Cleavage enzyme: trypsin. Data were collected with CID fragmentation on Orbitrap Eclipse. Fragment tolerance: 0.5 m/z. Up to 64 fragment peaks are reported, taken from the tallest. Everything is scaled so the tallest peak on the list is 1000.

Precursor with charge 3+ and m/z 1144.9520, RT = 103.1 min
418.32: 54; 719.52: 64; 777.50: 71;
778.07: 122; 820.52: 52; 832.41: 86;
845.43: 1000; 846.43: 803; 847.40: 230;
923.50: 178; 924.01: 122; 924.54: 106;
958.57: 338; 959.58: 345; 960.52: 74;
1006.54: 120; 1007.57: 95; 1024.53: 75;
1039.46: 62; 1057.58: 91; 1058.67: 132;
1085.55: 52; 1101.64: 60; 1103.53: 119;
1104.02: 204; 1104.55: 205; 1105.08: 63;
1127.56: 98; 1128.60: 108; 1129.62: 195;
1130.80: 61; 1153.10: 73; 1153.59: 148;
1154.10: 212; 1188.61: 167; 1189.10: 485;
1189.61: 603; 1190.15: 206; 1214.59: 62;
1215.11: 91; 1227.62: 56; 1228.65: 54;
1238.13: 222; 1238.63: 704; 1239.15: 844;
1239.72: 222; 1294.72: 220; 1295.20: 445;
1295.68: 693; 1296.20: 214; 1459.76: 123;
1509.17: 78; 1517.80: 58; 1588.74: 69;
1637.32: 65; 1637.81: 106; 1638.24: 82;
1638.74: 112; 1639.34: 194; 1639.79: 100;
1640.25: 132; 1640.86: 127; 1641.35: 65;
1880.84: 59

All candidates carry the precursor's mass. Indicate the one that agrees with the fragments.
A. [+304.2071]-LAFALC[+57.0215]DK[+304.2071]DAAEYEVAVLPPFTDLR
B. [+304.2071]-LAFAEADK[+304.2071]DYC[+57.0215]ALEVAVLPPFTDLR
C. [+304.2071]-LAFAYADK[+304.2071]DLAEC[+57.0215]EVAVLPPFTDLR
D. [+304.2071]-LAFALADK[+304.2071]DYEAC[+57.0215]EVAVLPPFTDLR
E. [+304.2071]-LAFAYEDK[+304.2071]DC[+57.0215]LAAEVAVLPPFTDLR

D, i.e. [+304.2071]-LAFALADK[+304.2071]DYEAC[+57.0215]EVAVLPPFTDLR. Matches (b and y ions) = 13 for A, 12 for B, 13 for C, 18 for D and 12 for E.

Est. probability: 0.99
What each peak is: y7 (845.43); b17^2 (1238.63); b16^2 (1189.10); y8 (958.57); b18^2 (1294.72); b14^2 (1104.02); b11^2 (923.50); b15^2 (1153.59); b7 (1006.54); y10 (1128.60); b7 M+1 (1007.57); y9 (1057.58); b9^2 (777.50); y18^2 (1214.59); y11 (1227.62); b1 (418.32); y11 M+1 (1228.65); b5 (820.52)